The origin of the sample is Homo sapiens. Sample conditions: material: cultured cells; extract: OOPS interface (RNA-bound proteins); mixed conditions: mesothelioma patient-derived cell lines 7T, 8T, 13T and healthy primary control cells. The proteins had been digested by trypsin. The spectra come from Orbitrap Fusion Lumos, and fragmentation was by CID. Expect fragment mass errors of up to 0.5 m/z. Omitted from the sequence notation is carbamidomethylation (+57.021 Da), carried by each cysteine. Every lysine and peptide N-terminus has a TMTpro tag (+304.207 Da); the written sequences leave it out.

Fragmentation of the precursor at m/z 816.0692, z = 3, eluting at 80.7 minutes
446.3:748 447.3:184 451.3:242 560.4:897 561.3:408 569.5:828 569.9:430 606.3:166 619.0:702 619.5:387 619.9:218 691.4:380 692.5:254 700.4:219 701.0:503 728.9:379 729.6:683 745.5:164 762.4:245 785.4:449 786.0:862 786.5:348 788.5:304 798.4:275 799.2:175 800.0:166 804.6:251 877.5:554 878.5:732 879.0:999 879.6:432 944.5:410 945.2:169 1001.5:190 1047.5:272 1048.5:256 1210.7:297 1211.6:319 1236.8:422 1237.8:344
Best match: ETFGVNNAVYGIDAMNPSSR (0.90)
Mods: only the fixed ones
Formula: C99[13C]7H165N27[15N]2O35S
Theoretical neutral mass: 2445.1919 Da
Share of listed intensity explained: 41%
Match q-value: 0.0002
Precursor neutral mass: 2445.186 Da
Stretches of unproven order: E1-V9, P17-R20
Fragment annotation: 446.3 (y4), 447.3 (y4 13C), 560.4 (y5), 561.3 (y5 13C), 691.4 (y6), 700.4 (b10 2+), 728.9 (b11 2+), 745.5 (y7-NH3), 762.4 (y7), 785.4 (b12 2+), 877.5 (y8), 878.5 (b14 2+), 1047.5 (y10), 1210.7 (y11), 1236.8 (b9), 1237.8 (b9 13C)